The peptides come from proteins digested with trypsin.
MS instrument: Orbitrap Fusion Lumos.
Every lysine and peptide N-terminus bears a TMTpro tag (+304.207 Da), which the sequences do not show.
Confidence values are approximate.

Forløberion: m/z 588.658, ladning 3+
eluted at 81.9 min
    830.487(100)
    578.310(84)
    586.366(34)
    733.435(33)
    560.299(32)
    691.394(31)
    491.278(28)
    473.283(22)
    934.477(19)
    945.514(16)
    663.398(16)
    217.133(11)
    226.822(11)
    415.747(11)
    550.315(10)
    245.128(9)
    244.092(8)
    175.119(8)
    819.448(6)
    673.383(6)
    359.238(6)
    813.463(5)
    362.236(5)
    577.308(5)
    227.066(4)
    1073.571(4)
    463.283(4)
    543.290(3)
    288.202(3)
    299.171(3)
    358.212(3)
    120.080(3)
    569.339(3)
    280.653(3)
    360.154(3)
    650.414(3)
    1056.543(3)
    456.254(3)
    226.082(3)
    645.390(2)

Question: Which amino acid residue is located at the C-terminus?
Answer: Arginine, written R.

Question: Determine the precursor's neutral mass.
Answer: The m/z less the proton mass (1.00728), all multiplied by 3, is 1762.952 Da.

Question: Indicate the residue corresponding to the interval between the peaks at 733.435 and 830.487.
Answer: The spacing of 97.052 matches proline (P), whose residue mass is 97.053.

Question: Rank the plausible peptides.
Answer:
  GQ[Deamidated]SLQDPFLNALR: 99%

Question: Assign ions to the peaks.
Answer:
* 175.119 = y1
* 288.202 = y2
* 359.238 = y3
* 473.283 = y4
* 586.366 = y5
* 733.435 = y6
* 830.487 = y7
* 415.747 = y7++
* 945.514 = y8
* 1073.571 = y9
* 362.236 = b1
* 491.278 = b2
* 578.310 = b3
* 691.394 = b4
* 819.448 = b5
* 934.477 = b6
* 456.254 = y4-NH3
* 569.339 = y5-NH3
* 813.463 = y7-NH3
* 1056.543 = y9-NH3
* 560.299 = b3-H2O
* 673.383 = b4-H2O
* 463.283 = a2
* 550.315 = a3
* 663.398 = a4
* 217.133 = int PF-CO
* 244.092 = int QD
* 245.128 = int PF
* 299.171 = int LNA
* 358.212 = int PFL
* 360.154 = int DPF
* 543.290 = int PFLNA
* 120.080 = immonium F